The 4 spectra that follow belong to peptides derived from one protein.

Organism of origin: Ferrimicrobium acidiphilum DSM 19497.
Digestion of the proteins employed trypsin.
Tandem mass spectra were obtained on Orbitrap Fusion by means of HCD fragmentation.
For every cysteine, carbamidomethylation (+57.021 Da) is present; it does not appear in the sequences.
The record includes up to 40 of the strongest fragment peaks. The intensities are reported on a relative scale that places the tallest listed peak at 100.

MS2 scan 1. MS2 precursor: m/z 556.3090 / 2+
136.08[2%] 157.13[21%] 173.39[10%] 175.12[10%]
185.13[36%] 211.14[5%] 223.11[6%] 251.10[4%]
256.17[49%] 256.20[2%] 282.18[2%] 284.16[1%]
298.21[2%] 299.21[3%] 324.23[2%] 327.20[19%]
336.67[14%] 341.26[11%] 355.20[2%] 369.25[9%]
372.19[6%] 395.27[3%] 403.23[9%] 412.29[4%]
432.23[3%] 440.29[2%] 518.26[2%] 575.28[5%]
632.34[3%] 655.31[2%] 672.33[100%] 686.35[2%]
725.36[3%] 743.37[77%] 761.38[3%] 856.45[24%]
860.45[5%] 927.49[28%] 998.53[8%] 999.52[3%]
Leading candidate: LAAIAPGDIN[Deamidated]R
Probability: 95%
Ion assignments: a2 (157.13); y1 (175.12); b2 (185.13); b3 (256.17); int IAP (282.18); int AAIA (327.20); y6++ (336.67); a4 (341.26); b4 (369.25); y7++ (372.19); y3 (403.23); a5 (412.29); b5 (440.29); y4 (518.26); y5 (575.28); y6-NH3 (655.31); y6 (672.33); y7-H2O (725.36); y7 (743.37); y8 (856.45); y9 (927.49); y10 (998.53)

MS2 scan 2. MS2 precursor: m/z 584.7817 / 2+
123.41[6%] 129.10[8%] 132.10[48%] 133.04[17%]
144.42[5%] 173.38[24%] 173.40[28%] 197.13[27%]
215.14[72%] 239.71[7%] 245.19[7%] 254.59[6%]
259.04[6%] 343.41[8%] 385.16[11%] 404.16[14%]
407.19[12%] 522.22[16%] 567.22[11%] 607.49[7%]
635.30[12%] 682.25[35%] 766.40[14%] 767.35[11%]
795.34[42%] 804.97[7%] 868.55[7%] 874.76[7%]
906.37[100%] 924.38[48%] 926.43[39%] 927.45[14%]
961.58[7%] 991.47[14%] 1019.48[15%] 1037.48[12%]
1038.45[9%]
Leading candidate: EICDKYDIL
Probability: 99%
Ion assignments: y1 (132.10); Imm-C(cam) (133.04); a2 (215.14); y2 (245.19); b3-H2O (385.16); int CDK (404.16); int DKY (407.19); int DKYD (522.22); int CDKY (567.22); y6 (766.40); b7-H2O (906.37); b7 (924.38); y7 (926.43)

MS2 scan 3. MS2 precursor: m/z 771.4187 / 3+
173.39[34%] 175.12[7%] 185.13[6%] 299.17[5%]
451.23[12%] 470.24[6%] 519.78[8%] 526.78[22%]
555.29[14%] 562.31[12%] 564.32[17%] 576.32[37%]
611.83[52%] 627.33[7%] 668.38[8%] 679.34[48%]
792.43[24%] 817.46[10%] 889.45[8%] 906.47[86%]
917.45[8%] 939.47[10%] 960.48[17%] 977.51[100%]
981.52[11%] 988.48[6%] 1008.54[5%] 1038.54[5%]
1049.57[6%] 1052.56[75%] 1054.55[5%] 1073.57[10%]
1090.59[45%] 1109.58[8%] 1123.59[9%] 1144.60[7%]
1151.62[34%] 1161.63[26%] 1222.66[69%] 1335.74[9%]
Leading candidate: ITFAGHPVSAAVALANLDIFER
Probability: 99%
Ion assignments: y1 (175.12); int AL (185.13); int LAN (299.17); y3 (451.23); b11++ (526.78); y4 (564.32); b12++ (576.32); b13++ (611.83); b6 (627.33); b14++ (668.38); y5 (679.34); y6 (792.43); b17++ (817.46); y7-NH3 (889.45); y7 (906.47); y8-NH3 (960.48); y8 (977.51); b10 (981.52); y20++ (1049.57); b11 (1052.56); y9-NH3 (1073.57); y9 (1090.59); y10-NH3 (1144.60); b12 (1151.62); y10 (1161.63); b13 (1222.66); b14 (1335.74)

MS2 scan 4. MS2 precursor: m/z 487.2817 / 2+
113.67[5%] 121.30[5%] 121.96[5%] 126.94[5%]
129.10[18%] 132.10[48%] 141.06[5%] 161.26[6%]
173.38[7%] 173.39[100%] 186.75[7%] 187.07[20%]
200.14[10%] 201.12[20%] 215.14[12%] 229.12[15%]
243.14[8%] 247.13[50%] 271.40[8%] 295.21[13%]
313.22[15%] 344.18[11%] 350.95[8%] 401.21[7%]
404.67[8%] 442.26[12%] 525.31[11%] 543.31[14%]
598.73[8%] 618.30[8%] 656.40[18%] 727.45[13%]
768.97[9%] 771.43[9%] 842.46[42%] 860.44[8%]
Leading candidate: AKLETLADL
Probability: 99%
Ion assignments: y1 (132.10); int AD (187.07); b2 (200.14); int TL (215.14); y2-H2O (229.12); int LE (243.14); y2 (247.13); b3-H2O (295.21); b3 (313.22); int LET (344.18); b4 (442.26); b5-H2O (525.31); b5 (543.31); b6 (656.40); b8 (842.46)

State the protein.
L-lysine--8-amino-7-oxononanoate transaminase (bioK1, A0A0D8FYE0).

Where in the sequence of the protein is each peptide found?
LAAIAPGDINR (98-108), EICDKYDIL (242-250), ITFAGHPVSAAVALANLDIFER (316-337), AKLETLADL (353-361).

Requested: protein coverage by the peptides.
The coverage comes to 51 of 453 residues, or 11%.